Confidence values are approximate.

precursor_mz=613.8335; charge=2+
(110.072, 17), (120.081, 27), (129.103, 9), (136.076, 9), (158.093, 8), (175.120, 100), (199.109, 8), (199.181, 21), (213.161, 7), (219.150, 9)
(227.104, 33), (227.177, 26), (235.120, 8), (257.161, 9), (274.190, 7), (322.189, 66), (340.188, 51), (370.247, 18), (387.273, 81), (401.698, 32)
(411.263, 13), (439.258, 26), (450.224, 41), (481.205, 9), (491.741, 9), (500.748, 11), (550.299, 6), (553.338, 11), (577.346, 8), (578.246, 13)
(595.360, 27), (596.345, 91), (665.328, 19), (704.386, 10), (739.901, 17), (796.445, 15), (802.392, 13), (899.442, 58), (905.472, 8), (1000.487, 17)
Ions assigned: 175.12 [y1 +R] | 322.19 [y2 +F] | 550.30 [y4 +ID] | 665.33 [y5 +D] | 802.39 [y6 +H] | 401.70 [y6(2+)] | 899.44 [y7 +P] | 450.22 [y7(2+)] | 1000.49 [y8 +T] | 500.75 [y8(2+)] | 227.18 [b2 +LL] | 905.47 [b8] | 158.09 [y1-NH3] | 491.74 [y8-H2O(2+)] | 199.18 [a2] | 199.11 [internal TP] | 235.12 [internal PH] | 481.21 [internal HDID] | 110.07 [immonium H] | 120.08 [immonium F]
Peptide: LLTPHDIDFR (99%)
Chemical formula: C56H87N15O16
Calculated monoisotopic mass: 1225.6455 Da
Mass error: +5.6 ppm
Intensity explained: 52%
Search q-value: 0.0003
Source protein: Acyl-CoA synthetase (C3Y92_09050, A0A4P6HLD0)
Observed mass: 1225.652 Da

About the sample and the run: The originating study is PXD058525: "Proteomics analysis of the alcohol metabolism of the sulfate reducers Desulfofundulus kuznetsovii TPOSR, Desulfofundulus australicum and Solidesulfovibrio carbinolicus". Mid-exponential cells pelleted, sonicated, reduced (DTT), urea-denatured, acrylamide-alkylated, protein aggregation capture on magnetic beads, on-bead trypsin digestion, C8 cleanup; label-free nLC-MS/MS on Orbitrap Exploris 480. Experimental condition: material: cells; genotype: wild type; treatment: electron donor: methanol; dose: 20 mM; medium: sulfate basal medium with cobalt and vitamin B12; time: mid-exponential phase. The digestion used trypsin. MS2 spectra: HCD, acquired on Orbitrap Exploris 480.